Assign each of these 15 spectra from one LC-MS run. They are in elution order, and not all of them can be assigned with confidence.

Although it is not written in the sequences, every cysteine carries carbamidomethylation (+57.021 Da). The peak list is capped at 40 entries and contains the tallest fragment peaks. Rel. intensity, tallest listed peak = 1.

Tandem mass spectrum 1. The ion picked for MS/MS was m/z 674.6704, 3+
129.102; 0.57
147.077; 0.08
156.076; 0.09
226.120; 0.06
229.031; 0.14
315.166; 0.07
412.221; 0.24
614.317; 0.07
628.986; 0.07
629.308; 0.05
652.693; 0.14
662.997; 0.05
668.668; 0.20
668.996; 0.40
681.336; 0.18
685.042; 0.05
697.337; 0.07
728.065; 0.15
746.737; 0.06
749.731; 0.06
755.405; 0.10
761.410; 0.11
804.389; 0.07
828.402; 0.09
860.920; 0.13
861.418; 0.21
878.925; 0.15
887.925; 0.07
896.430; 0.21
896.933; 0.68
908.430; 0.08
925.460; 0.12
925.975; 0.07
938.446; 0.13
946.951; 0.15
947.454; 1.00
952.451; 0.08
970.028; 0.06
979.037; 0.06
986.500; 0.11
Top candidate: KTGGAVDRLTDTSRYTGSH [fairly confident]
Peak identities: 156.076: y1; 908.430: y8; 697.337: y12²⁺; 804.389: y14²⁺; 896.933: y17²⁺; 947.454: y18²⁺; 315.166: b7²⁺; 887.925: y17-H2O²⁺; 938.446: y18-H2O²⁺; 925.460: b18-NH3²⁺; 668.668: prec-H2O³⁺; 668.996: prec-NH3³⁺

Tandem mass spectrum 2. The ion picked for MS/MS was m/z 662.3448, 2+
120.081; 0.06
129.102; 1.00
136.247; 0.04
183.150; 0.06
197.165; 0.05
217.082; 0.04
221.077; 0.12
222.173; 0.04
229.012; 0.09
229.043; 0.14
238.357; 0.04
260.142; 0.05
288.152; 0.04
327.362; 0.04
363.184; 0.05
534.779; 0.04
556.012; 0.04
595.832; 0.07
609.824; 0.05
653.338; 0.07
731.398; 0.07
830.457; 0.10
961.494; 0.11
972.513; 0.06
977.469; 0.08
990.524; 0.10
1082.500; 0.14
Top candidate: KISSVSEVMKES [fairly confident]
Peak identities: 363.184: y3; 1082.500: y10; 731.398: b7; 830.457: b8; 961.494: b9; 609.824: b11²⁺; 217.082: y2-H2O; 977.469: y9-H2O; 653.338: prec-H2O²⁺; 288.152: int(ISS)

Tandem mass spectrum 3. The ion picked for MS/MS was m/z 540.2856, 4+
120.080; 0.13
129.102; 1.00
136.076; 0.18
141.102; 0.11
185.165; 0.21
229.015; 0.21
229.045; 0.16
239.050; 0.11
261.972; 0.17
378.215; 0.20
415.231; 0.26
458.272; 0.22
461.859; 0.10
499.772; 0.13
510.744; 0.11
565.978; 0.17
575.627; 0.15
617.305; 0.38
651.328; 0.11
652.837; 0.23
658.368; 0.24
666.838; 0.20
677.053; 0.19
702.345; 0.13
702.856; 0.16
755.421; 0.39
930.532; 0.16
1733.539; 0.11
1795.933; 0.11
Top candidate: KNM[Oxidation]QTSGRLSNVAPPCILR [tentative]
Peak identities: 658.368: y5; 755.421: y6; 378.215: y6²⁺; 617.305: b11²⁺; 666.838: b12²⁺

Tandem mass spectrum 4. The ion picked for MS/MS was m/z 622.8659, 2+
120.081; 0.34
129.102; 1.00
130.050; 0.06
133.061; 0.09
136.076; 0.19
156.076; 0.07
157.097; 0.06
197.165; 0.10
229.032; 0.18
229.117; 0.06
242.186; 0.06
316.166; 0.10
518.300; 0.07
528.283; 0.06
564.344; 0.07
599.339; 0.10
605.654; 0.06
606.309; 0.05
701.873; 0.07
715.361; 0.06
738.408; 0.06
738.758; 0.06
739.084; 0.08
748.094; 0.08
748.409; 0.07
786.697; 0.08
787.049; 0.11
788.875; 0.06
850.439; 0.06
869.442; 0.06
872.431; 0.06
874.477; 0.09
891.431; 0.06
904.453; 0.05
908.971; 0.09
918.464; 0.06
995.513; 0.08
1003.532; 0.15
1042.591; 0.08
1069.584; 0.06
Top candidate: KIEVEKPFAIA [fairly confident]
Peak identities: 518.300: y5; 242.186: b2; 599.339: b5; 1042.591: b9; 120.081: immonium F

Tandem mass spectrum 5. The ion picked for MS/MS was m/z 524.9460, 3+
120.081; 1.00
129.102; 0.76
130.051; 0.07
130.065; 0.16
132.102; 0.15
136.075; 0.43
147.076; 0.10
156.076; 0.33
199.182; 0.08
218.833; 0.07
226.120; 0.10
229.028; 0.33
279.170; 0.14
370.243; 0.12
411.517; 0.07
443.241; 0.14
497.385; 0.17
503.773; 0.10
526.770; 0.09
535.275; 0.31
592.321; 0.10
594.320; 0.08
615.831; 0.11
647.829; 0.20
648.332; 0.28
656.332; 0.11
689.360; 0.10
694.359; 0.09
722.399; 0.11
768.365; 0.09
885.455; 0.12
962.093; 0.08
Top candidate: KNREPLM[Oxidation]PSPQFI [fairly confident]
Peak identities: 132.102: y1; 279.170: y2; 885.455: b7; 443.241: b7²⁺; 535.275: b9²⁺; 647.829: b11²⁺; 226.120: b2-NH3; 526.770: b9-NH3²⁺; 120.081: immonium F; 648.332: b11²⁺ M+1

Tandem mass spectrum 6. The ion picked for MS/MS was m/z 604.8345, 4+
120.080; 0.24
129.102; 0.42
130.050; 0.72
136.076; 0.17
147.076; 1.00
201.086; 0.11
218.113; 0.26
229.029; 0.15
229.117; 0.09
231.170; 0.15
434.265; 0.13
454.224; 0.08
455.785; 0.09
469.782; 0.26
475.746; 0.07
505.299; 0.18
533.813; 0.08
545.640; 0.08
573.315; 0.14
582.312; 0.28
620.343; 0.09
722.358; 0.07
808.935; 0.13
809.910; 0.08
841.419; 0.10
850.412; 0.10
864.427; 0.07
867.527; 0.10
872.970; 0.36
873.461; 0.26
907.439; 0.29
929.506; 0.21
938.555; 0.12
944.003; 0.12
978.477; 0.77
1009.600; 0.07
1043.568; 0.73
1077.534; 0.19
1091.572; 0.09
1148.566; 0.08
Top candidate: KAPRMVLAAAGGVEHQQLLDLAQ [fairly confident]
Peak identities: 147.076: y1; 218.113: y2; 867.527: b8; 434.265: b8²⁺; 938.555: b9; 469.782: b9²⁺; 1009.600: b10; 505.299: b10²⁺; 533.813: b11²⁺; 808.935: b16²⁺; 872.970: b17²⁺; 582.312: b17³⁺; 929.506: b18²⁺; 1043.568: b20²⁺; 130.050: y1-NH3; 201.086: y2-NH3; 229.117: int(VE)

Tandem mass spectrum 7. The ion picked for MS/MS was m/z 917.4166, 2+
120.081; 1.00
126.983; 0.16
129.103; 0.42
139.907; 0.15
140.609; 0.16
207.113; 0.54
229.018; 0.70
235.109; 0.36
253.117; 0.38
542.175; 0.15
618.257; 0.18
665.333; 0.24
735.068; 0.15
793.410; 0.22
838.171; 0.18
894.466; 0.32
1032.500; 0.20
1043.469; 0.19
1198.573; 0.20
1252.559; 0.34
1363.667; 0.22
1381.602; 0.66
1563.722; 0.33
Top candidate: KFNFQQTNEDELSFS [fairly confident]
Peak identities: 253.117: y2; 665.333: b5; 793.410: b6; 1252.559: b10; 1381.602: b11; 235.109: y2-H2O; 1563.722: b13-H2O; 120.081: immonium F

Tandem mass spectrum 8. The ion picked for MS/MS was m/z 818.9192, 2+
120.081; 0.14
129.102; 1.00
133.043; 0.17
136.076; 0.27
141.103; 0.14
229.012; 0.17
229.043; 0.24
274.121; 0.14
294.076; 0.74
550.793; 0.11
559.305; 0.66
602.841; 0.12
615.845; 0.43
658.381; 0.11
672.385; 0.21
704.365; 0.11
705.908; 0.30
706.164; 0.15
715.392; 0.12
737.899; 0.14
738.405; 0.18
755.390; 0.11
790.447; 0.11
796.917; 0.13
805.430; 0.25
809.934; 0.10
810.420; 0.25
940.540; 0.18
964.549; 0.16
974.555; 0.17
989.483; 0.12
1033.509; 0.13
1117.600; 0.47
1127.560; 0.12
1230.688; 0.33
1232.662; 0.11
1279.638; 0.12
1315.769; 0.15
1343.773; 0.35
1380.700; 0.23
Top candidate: KQTFERLVDIICD [fairly confident]
Peak identities: 294.076: y2; 1279.638: y10; 1380.700: y11; 1117.600: b9; 559.305: b9²⁺; 1230.688: b10; 615.845: b10²⁺; 1343.773: b11; 672.385: b11²⁺; 550.793: b9-NH3²⁺; 1315.769: a11; 274.121: int(IC); 120.081: immonium F; 133.043: immonium C(cam)

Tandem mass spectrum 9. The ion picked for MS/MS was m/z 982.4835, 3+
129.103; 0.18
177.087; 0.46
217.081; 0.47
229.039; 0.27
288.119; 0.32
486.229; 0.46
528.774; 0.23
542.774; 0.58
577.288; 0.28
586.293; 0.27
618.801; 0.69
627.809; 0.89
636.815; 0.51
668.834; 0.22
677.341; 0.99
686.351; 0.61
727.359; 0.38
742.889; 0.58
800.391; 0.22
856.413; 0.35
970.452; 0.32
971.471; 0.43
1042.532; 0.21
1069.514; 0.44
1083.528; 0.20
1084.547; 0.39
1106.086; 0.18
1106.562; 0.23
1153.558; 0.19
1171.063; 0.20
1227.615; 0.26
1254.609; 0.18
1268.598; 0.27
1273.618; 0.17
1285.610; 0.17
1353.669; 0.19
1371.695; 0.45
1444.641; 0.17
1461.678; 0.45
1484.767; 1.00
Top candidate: KEHEYLGNLSTVLPTEGTLQENVSEAS [fairly confident]
Peak identities: 177.087: y2; 1461.678: y14; 800.391: b6; 971.471: b8; 486.229: b8²⁺; 1084.547: b9; 542.774: b9²⁺; 586.293: b10²⁺; 636.815: b11²⁺; 1371.695: b12; 686.351: b12²⁺; 1484.767: b13; 742.889: b13²⁺; 1106.086: b20²⁺; 1227.615: b22²⁺; 288.119: y3-H2O; 1444.641: y14-NH3; 1153.558: b10-H2O; 577.288: b10-H2O²⁺; 1254.609: b11-H2O; 627.809: b11-H2O²⁺; 1353.669: b12-H2O; 677.341: b12-H2O²⁺; 217.081: int(SE)

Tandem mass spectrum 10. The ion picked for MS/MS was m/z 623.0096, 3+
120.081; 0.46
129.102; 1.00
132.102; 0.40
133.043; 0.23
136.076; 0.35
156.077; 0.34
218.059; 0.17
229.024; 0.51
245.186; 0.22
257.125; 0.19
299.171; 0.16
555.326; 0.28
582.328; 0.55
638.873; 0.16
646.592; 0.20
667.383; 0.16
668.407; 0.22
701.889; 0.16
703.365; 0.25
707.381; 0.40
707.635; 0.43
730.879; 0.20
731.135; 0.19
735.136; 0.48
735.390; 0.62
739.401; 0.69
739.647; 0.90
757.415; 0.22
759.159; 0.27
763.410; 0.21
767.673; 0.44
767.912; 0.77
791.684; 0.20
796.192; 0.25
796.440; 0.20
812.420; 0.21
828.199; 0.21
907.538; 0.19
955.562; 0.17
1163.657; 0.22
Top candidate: KQKYFLVGAGAIGCELL [fairly confident]
Peak identities: 132.102: y1; 245.186: y2; 907.538: b7; 1163.657: b11; 582.328: b11²⁺; 638.873: b12²⁺; 667.383: b13²⁺; 120.081: b2-H2O²⁺; 257.125: int(GAGA); 299.171: int(GAIG); 133.043: immonium C(cam); 136.076: immonium Y

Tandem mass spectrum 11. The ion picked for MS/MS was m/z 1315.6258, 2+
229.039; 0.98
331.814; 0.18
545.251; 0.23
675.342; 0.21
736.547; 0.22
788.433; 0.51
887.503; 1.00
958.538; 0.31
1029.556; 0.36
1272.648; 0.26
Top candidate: KTSNPFLVAAQDSETDYVTTDNLT [fairly confident]
Peak identities: 675.342: b6; 788.433: b7; 887.503: b8; 958.538: b9; 1029.556: b10; 1272.648: b12; 545.251: y5-H2O

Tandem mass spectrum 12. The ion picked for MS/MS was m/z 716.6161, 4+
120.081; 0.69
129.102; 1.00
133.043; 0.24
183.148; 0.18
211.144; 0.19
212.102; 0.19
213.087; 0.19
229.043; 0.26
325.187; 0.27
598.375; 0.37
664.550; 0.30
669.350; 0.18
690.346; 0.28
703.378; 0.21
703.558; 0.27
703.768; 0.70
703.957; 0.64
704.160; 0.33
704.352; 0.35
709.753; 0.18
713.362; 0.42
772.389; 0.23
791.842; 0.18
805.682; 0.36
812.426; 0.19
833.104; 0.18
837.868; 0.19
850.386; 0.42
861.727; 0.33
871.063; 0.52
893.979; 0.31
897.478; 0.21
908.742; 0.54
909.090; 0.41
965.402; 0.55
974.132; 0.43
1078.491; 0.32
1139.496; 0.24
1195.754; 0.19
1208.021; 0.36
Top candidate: KILDSGKIVQIPFCGEIDCEDWIK [tentative]
Peak identities: 690.346: y5; 850.386: y6; 965.402: y7; 1078.491: y8; 1195.754: b11; 598.375: b11²⁺; 129.102: y1-H2O; 120.081: immonium F; 133.043: immonium C(cam)

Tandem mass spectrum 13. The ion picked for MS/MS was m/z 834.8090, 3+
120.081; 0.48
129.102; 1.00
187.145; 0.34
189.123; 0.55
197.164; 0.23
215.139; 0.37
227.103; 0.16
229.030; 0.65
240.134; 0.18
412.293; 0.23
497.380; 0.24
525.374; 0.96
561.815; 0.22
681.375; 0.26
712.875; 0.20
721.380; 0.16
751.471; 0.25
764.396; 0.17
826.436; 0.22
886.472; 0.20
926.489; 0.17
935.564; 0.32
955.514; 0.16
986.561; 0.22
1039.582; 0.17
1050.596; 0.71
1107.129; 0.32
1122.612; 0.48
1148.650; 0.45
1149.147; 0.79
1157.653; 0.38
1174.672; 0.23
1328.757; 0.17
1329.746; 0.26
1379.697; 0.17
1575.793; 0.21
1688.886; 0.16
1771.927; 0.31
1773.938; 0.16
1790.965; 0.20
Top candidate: KVLALPEPSPAAPTLRSELELTLG [fairly confident]
Peak identities: 189.123: y2; 1328.757: y12; 412.293: b4; 525.374: b5; 751.471: b7; 935.564: b9; 1174.672: b12; 1050.596: b20²⁺; 1107.129: b21²⁺; 1157.653: b22²⁺; 1148.650: b22-H2O²⁺; 1149.147: b22-NH3²⁺; 497.380: a5; 187.145: int(TL-CO); 215.139: int(TL); 227.103: int(PE); 240.134: int(PAA)

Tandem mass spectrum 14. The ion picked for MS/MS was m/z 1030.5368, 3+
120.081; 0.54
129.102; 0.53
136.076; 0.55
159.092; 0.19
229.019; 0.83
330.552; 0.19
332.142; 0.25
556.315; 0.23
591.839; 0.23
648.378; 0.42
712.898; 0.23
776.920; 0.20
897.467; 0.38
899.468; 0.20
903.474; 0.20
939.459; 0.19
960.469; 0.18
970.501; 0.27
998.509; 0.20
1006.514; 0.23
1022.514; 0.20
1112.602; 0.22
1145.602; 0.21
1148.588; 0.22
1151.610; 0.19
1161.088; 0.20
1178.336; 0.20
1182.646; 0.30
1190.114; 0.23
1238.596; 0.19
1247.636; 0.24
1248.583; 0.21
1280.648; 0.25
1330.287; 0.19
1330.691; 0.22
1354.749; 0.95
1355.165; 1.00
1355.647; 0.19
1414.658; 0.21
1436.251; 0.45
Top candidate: KRTPMGIVLDALEQQEEGINRLTDYIS [fairly confident]
Peak identities: 1151.610: y10; 1280.648: y11; 556.315: b10²⁺; 1182.646: b11; 591.839: b11²⁺; 648.378: b12²⁺; 712.898: b13²⁺; 776.920: b14²⁺; 998.509: b18²⁺; 1190.114: b21²⁺; 1436.251: b25²⁺; 136.076: immonium Y

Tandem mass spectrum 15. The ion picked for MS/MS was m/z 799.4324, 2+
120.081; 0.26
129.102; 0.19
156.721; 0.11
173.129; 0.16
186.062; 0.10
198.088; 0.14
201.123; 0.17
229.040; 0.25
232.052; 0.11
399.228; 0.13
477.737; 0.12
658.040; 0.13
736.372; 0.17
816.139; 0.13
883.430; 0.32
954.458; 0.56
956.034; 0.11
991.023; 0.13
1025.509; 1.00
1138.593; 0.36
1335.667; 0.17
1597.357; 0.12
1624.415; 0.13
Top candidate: [Acetyl]-AALTAEHFAALQSLL [fairly confident]
Peak identities: 399.228: b4; 736.372: b7; 883.430: b8; 954.458: b9; 477.737: b9²⁺; 1025.509: b10; 1138.593: b11; 1335.667: b13-H2O; 173.129: int(SL-CO); 201.123: int(SL); 120.081: immonium F

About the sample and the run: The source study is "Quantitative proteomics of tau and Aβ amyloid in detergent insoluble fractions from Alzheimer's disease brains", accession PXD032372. Sample: Homo sapiens. Experimental condition: material: frontal cortex; clinical group: Alzheimer's disease. Digest: Lys-N. Setup: Orbitrap Eclipse, HCD.